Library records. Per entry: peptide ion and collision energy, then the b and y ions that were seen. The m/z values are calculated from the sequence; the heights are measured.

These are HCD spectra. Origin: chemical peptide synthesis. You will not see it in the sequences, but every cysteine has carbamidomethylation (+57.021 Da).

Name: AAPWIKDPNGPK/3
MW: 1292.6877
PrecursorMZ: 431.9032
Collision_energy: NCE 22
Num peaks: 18
143.081 14 b_2
147.113 2 y_1
240.134 1 b_3
244.166 1 y_2
256.645 1 y_5++
301.187 1 y_3
314.158 1 y_6++
378.206 1 y_7++
415.230 1 y_4
434.748 5 y_8++
512.283 9 y_5
527.788 10 y_9++
576.314 100 y_10++
611.833 7 y_11++
627.310 2 y_6
755.405 4 y_7
868.489 4 y_8
1054.568 1 y_9

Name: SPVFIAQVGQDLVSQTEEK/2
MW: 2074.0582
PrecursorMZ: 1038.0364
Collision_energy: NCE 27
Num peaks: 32
147.113 3 y_1
185.092 6 b_2
276.155 6 y_2
284.160 21 b_3
405.198 6 y_3
431.229 44 b_4
506.246 15 y_4
544.313 36 b_5
615.350 25 b_6
634.304 8 y_5
721.336 50 y_6
743.409 26 b_7
766.384 3 y_14++
820.405 11 y_7
842.477 37 b_8
896.460 5 y_16++
899.499 5 b_9
933.489 9 y_8
994.520 3 y_18++
1027.557 4 b_10
1048.516 13 y_9
1142.584 5 b_11
1176.574 10 y_10
1233.596 100 y_11
1255.668 5 b_12
1332.664 43 y_12
1354.737 11 b_13
1460.723 24 y_13
1531.760 58 y_14
1644.844 13 y_15
1791.912 8 y_16
1890.981 3 y_17

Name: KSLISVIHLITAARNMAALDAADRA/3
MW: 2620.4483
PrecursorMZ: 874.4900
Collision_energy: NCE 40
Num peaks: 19
181.095 8 y_3++
216.134 10 b_2
246.156 54 y_2
329.218 18 b_3
432.220 30 y_4
503.257 100 y_5
618.284 8 y_6
628.403 9 b_6
759.378 14 y_15++
802.405 12 y_8
815.920 21 y_16++
872.462 33 y_17++
873.442 16 y_9
940.992 36 y_18++
997.534 33 y_19++
1047.068 11 y_20++
1090.584 42 y_21++
1147.126 15 y_22++
1247.184 14 y_24++

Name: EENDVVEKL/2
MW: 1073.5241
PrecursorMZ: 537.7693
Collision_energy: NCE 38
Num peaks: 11
132.102 12 y_1
259.092 17 b_2
260.197 100 y_2
373.135 1 b_3
389.239 38 y_3
488.308 40 y_4
587.231 3 b_5
587.376 14 y_5
702.403 5 y_6
816.446 10 y_7
945.489 2 y_8

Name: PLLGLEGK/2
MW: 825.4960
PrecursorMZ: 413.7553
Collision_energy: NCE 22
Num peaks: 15
147.113 2 y_1
204.134 21 y_2
211.144 65 b_2
308.687 1 y_6++
324.228 13 b_3
333.177 3 y_3
365.229 1 y_7++
381.250 3 b_4
446.261 3 y_4
494.334 2 b_5
503.282 31 y_5
616.366 100 y_6
623.376 8 b_6
680.398 1 b_7
729.451 26 y_7

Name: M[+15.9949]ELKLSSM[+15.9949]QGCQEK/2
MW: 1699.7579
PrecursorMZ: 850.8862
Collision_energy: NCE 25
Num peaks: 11
277.085 62 b_2
390.169 86 b_3
518.264 34 b_4
621.266 44 y_5
631.348 55 b_5
656.305 67 y_11++
712.847 54 y_12++
983.392 33 y_8
1070.424 100 y_9
1183.508 91 y_10
1311.603 37 y_11

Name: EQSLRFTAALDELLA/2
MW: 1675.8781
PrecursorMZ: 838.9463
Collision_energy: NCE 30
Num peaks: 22
203.139 55 y_2
258.108 22 b_2
316.223 6 y_3
345.140 3 b_3
467.243 12 b_8++
502.762 49 b_9++
559.304 25 b_10++
560.293 5 y_5
614.326 15 b_5
616.817 100 b_11++
681.338 76 b_12++
737.880 6 b_13++
761.394 10 b_6
794.422 3 b_14++
862.442 20 b_7
933.479 31 b_8
1004.516 63 b_9
1117.600 52 b_10
1232.627 43 b_11
1361.670 90 b_12
1419.784 3 y_13
1474.754 38 b_13

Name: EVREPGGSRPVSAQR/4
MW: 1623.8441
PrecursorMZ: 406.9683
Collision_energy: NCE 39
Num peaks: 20
175.119 49 y_1
229.118 1 b_2
303.178 14 y_2
329.188 9 y_6++
371.204 2 y_11+++
374.215 18 y_3
385.219 11 b_3
407.238 4 y_7++
414.218 1 y_12+++
450.754 10 y_8++
461.247 41 y_4
466.252 8 y_13+++
479.265 59 y_9++
499.274 12 y_14+++
507.776 100 y_10++
514.262 8 b_4
556.302 20 y_11++
560.315 16 y_5
620.823 2 y_12++
657.368 79 y_6

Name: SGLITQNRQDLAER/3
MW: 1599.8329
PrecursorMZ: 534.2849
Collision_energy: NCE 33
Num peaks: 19
145.061 3 b_2
175.119 6 y_1
258.145 16 b_3
304.162 1 y_2
371.229 1 b_4
375.199 2 y_3
444.238 1 y_7++
472.277 1 b_5
488.283 9 y_4
501.260 5 y_8++
557.286 1 b_10++
565.289 12 y_9++
603.310 2 y_5
615.813 100 y_10++
672.355 73 y_11++
728.897 10 y_12++
731.368 2 y_6
757.408 7 y_13++
1113.565 1 b_10

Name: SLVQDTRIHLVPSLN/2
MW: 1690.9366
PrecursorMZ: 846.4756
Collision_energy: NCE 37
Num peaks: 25
133.061 41 y_1
201.123 68 b_2
246.145 48 y_2
300.192 9 b_3
333.177 16 y_3
400.717 5 b_7++
428.250 1 b_4
430.230 100 y_4
457.259 2 b_8++
525.788 81 b_9++
529.298 9 y_5
543.277 3 b_5
582.330 28 b_10++
631.864 6 b_11++
644.325 2 b_6
723.907 1 b_13++
800.426 28 b_7
913.510 43 b_8
1050.569 44 b_9
1149.674 7 y_10
1163.653 56 b_10
1262.722 56 b_11
1264.701 4 y_11
1392.759 4 y_12
1491.828 2 y_13

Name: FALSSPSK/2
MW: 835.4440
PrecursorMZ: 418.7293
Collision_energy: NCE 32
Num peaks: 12
147.113 11 y_1
219.113 51 b_2
234.145 13 y_2
309.676 1 y_6++
331.198 100 y_3
332.197 10 b_3
418.230 34 y_4
419.229 5 b_4
505.262 53 y_5
506.261 6 b_5
618.346 91 y_6
689.383 57 y_7